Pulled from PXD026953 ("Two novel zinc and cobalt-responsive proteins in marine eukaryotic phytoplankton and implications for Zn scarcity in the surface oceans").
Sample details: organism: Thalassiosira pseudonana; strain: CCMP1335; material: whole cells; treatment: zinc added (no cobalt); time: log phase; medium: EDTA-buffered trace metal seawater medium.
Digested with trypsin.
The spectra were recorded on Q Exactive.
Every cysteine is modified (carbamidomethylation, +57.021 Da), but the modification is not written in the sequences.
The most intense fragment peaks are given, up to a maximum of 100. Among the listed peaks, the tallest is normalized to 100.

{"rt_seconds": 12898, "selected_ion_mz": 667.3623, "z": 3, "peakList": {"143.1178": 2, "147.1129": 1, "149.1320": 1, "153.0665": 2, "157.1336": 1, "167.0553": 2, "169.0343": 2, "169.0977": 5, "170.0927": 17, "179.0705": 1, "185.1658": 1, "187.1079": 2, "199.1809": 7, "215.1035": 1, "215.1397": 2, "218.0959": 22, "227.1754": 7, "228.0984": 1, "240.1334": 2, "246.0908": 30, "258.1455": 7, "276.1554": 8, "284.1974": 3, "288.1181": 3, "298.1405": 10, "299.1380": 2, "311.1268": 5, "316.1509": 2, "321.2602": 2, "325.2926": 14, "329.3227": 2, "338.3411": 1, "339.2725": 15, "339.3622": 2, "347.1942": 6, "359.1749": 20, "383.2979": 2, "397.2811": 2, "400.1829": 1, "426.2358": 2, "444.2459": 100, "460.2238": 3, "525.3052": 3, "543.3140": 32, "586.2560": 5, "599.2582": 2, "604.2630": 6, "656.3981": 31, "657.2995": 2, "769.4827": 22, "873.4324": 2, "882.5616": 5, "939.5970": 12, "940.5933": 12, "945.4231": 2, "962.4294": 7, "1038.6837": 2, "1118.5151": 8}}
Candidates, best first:
  NMITGSATADVGLLLVPAEK	99%
Modified residues: none | Elemental formula: C87H150N22O29S | Calculated mass: 1999.0660 Da | Backbone bonds with an ion: 13 of 19 | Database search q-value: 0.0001 | Precursor neutral mass: 1999.065 Da | Order not fixed by the main ion series: N1-M2, G5-D10
Annotation: 444.2459: y4, 543.3140: y5, 656.3981: y6, 246.0908: b2, 218.0959: a2, 769.4827: y7, 359.1749: b3, 940.5933: y9 M+1, 939.5970: y9, 298.1405: internal PAE, 1118.5151: b12, 276.1554: y2, 962.4294: b10, 199.1809: internal LL-CO, 258.1455: y2-H2O, 227.1754: internal LL, 347.1942: y3, 169.0977: internal PA, 882.5616: y8, 288.1181: internal TAD, 284.1974: internal GLL, 525.3052: y5-H2O, 460.2238: b4, 397.2811: internal GLLL, 657.2995: b7-H2O, 215.1397: internal IT, 187.1079: internal DV-CO, 426.2358: y4-H2O, 147.1129: y1, 215.1035: internal DV